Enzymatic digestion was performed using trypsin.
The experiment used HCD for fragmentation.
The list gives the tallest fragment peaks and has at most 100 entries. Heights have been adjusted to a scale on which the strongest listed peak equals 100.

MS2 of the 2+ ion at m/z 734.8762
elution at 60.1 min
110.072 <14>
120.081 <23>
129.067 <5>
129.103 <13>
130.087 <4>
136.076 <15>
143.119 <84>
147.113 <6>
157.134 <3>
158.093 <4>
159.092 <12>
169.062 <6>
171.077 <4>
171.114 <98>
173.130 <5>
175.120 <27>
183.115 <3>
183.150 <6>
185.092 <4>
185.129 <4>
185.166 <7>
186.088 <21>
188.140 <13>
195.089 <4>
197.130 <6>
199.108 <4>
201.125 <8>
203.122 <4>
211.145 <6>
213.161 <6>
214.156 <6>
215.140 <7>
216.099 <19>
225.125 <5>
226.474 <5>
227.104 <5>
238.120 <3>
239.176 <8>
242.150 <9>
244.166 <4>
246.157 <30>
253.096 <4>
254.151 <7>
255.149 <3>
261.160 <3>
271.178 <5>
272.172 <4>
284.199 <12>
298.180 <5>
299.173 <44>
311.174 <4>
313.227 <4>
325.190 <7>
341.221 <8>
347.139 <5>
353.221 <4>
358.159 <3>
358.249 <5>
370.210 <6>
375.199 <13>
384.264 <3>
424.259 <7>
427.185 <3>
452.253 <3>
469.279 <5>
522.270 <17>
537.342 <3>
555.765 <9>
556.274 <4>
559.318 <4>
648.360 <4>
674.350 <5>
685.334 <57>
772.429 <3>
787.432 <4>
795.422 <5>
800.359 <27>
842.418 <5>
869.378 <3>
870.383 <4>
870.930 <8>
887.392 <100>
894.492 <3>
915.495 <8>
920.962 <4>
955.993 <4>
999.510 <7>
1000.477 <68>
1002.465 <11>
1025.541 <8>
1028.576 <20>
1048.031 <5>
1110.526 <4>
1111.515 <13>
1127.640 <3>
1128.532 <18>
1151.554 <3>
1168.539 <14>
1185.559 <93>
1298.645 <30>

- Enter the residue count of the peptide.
  The peptide is 13 residues long.

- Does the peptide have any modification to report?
  No, there is none to report.

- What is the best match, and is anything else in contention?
  AVLGQLSDYFEAR, 99%

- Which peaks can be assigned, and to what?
  887.392 (y7), 171.114 (b2), 1185.559 (y10), 143.119 (a2), 1000.477 (y8), 685.334 (y5), 299.173 (int LGQ), 246.157 (y2), 1298.645 (y11), 175.120 (y1), 800.359 (y6), 120.081 (immonium F), 186.088 (int GQ), 1128.532 (y9), 522.270 (y4), 136.076 (immonium Y), 1168.539 (y10-NH3), 375.199 (y3), 1111.515 (y9-NH3), 284.199 (b3), 555.765 (y9-H2O^2+), 201.125 (int LS), 341.221 (b4), 185.166 (int VL-CO), 213.161 (int VL), 173.130 (int LS-CO), 469.279 (b5), 1110.526 (y9-H2O), 158.093 (y1-NH3), 313.227 (a4), 183.115 (int LS-H2O), 869.378 (y7-H2O), 452.253 (b5-NH3)
Probable co-eluting peptide: AGITVIQIDEAALR (2+, m/z 735.42): 129.067 (b2), 242.150 (b3), 674.350 (y6), 787.432 (y7), 915.495 (y8), 1028.576 (y9), 1127.640 (y10)